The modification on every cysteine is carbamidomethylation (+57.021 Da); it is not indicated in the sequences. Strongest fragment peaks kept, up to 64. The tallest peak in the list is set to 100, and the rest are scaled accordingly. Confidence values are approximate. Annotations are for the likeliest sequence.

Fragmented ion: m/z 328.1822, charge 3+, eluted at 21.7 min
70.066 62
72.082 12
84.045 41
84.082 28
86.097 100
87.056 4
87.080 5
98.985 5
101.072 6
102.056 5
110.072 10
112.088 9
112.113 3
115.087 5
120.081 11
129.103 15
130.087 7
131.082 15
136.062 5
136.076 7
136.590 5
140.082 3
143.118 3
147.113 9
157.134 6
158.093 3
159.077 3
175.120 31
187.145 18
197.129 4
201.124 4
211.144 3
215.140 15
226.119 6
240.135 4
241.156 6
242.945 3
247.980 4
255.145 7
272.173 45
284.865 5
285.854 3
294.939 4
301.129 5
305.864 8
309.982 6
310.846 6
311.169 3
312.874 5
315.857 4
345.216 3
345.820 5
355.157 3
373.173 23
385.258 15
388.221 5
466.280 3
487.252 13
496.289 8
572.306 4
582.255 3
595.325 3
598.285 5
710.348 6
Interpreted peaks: 175.12 [y1], 272.17 [y2], 136.59 [y2++], 385.26 [y3], 373.17 [b3], 598.29 [b5], 158.09 [y1-NH3], 255.15 [y2-NH3], 496.29 [y4-NH3], 240.14 [b2-H2O], 211.14 [int. LP], 226.12 [int. PQ], 70.07 [imm(P)], 84.05 [imm(E-H2O)], 84.08 [imm(K-NH3)], 86.10 [imm(L/I)], 101.07 [imm(Q)], 102.06 [imm(E)], 112.09 [imm(R-NH3)]
Best candidate: KEDPQLPR
Conf.: 99%
Modifications: none | Elemental formula: C42H71N13O14 | Precursor mass error: +0.4 ppm | Explained intensity: 59% | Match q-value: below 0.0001 | Taxon: Homo sapiens | Observed mass: 981.525 Da | Order not shown by the fragments: K1-D3, P4-Q5

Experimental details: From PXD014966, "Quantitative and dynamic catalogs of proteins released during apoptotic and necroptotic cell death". Species: Homo sapiens. Protease used: trypsin. Fragmentation was carried out by HCD.